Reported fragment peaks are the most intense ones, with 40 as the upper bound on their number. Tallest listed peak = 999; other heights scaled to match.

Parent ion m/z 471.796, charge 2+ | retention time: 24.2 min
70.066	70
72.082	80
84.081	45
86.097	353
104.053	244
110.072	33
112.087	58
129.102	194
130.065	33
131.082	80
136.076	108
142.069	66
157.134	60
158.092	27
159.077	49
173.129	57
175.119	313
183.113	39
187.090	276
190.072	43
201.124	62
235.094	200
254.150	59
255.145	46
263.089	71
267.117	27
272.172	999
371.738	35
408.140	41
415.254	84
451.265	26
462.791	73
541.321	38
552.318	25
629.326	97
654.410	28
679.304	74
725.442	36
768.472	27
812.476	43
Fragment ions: 175.119 is y1 +R, 371.738 is y6 2+, 415.254 is y7 2+ +S, 201.124 is b2 +LS, 768.472 is b7, 158.092 is y1-NH3, 541.321 is y4-NH3, 654.410 is y5-NH3, 725.442 is y6-NH3, 812.476 is y7-NH3, 183.113 is b2-H2O, 254.150 is b3-H2O, 173.129 is a2, 462.791 is parent-H2O 2+, 86.097 is imm(L/I), 112.087 is imm(R-NH3)
Candidates, best first:
1. LSALNIRR (prob. 90%)
Formula: C40H75N15O11 | Calculated monoisotopic mass: 941.5770 Da | Share of listed intensity explained: 31% | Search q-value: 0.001 | Protein: Sugar-phosphate dehydrogenase (FRAAL4438, Q0RHE9) | Species: Frankia alni | Precursor neutral mass: 941.577 Da | Residues whose order the peaks leave open: A3-R7

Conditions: Sample: Frankia alni ACN14a. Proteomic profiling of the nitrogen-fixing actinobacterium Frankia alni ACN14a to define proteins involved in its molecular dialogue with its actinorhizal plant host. Sample details: strain: ACN14a. The digesting enzyme was trypsin. The instrument was Q Exactive.